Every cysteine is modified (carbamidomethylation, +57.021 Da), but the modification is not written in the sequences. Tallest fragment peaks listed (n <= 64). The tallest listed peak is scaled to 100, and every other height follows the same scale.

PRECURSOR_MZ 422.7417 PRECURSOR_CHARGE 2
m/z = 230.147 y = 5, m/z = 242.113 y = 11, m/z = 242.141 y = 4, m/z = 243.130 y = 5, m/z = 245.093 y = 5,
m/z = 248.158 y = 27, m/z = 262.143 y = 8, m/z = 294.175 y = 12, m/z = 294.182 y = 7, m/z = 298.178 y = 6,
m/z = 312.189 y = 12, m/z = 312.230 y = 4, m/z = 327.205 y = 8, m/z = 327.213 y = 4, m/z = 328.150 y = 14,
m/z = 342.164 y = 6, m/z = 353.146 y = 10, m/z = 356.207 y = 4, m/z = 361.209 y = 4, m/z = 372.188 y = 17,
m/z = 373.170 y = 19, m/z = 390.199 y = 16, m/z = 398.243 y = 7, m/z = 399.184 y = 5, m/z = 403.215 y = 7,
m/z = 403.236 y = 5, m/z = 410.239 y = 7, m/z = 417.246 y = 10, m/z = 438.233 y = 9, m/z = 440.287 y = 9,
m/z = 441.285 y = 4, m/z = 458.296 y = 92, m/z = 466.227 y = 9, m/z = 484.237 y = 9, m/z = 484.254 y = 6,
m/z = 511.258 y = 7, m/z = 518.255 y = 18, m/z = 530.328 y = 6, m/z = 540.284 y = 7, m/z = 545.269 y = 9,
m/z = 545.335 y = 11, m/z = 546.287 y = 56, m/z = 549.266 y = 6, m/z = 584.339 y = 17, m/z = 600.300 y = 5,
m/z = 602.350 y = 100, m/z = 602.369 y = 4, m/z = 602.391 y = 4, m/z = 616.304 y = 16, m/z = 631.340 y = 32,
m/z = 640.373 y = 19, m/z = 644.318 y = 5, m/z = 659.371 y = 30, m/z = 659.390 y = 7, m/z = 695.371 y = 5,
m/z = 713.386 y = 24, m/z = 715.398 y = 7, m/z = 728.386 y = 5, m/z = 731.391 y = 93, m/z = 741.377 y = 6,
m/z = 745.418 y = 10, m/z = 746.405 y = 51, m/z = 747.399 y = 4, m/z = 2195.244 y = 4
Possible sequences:
1) LEGSPLTK, very strong
Elemental formula: C37H65N9O13 | Calculated mass: 843.4702 Da | Mass error: -1.6 ppm | Intensity explained: 46% | Bond coverage: 6 of 7 | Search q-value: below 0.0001 | From protein: Dolichyl-phosphate-mannose--protein mannosyltransferase 2 (ogm2, Q9C100) | Location: 323-330 | Protein's organism: Schizosaccharomyces pombe | Observed mass: 843.469 Da
Interpreted peaks:
230.147: y2-H2O
242.113: int. GSP
243.130: b2
248.158: y2
294.182: int. PLT-H2O
298.178: int. SPL
312.189: int. PLT
440.287: y4-H2O
458.296: y4
466.227: b5-H2O
484.237: b5
545.335: y5
584.339: y6-H2O
602.350: y6
713.386: y7-H2O
731.391: y7

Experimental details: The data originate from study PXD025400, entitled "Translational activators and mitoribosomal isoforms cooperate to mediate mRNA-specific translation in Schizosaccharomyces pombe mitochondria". Source organism: Schizosaccharomyces pombe 927. Experimental condition: material: mitochondria; extract: anti-cMyc immunoprecipitate. Enzyme used for proteolysis: trypsin. Spectra were acquired on timsTOF Pro.